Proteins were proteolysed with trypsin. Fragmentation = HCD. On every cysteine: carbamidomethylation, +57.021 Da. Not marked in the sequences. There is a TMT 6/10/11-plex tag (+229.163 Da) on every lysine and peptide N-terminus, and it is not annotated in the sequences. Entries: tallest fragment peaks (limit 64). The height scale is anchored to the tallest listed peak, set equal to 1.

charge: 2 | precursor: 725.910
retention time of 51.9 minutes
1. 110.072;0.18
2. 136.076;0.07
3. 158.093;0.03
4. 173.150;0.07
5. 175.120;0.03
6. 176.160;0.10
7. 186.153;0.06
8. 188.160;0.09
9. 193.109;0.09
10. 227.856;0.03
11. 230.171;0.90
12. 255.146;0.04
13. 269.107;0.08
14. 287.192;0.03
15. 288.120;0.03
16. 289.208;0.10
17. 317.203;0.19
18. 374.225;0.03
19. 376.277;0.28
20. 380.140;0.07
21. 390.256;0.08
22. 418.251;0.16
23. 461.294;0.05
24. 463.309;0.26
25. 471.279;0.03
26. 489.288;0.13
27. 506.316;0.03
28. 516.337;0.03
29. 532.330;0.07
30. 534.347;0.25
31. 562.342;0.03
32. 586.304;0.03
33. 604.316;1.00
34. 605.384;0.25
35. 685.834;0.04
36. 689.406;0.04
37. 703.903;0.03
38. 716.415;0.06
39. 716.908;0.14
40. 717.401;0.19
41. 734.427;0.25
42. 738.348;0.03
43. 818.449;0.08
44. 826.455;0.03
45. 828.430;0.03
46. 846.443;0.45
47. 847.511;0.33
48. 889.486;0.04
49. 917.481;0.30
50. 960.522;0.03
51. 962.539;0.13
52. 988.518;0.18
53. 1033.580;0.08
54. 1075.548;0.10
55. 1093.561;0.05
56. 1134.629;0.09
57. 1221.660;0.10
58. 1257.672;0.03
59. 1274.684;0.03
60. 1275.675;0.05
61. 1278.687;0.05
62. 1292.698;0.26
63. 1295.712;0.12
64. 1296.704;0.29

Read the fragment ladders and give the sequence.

At charge 2+, a precursor m/z of 725.910 gives a neutral mass of 1449.805 Da.

In the y series, reading runs from the C-terminus and begins at water plus a proton (19.018):
y1 376.277: +357.259 = K(+229.16)
y2 463.309: +87.032 = S
y3 534.347: +71.038 = A
y4 605.384: +71.037 = A
y5 734.427: +129.043 = E
y6 847.511: +113.084 = L/I
y7 962.539: +115.028 = D
y8 1033.580: +71.041 = A
y9 1134.629: +101.049 = T
Going from the last y ion to the whole peptide (MH+): 316.18 = S with the terminal +229.16

Reading the b ions from the N-terminus, with a proton (1.007) as the start:
b1 317.203: +316.196 = S with the terminal +229.16
b2 418.251: +101.048 = T
b3 489.288: +71.037 = A
b4 604.316: +115.028 = D
b5 717.401: +113.085 = L/I
b6 846.443: +129.042 = E
b7 917.481: +71.038 = A
b8 988.518: +71.037 = A
b9 1075.548: +87.030 = S
Subtract the last b ion from the whole peptide (MH+, less water): 357.25 = K(+229.16)

So the match is STADIEAASK, and its mass works out to 1449.808 Da. Caveat: nothing in these steps tells L from I.

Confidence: very strong
Identified fragments:
604.316	b4
230.171	tag ion
846.443	b6
847.511	y6
917.481	b7
376.277	y1
463.309	y2
534.347	y3
605.384	y4
734.427	y5
317.203	b1
717.401	b5
988.518	b8
418.251	b2
716.908	p-H2O++
962.539	y7
489.288	b3
289.208	a1
1075.548	b9
1134.629	y9
818.449	a6
390.256	a2
1033.580	y8
716.415	y5-H2O
461.294	a3
689.406	a5
889.486	a7
288.120	internal TAD
960.522	a8
586.304	b4-H2O
516.337	y3-H2O
828.430	b6-H2O
471.279	b3-H2O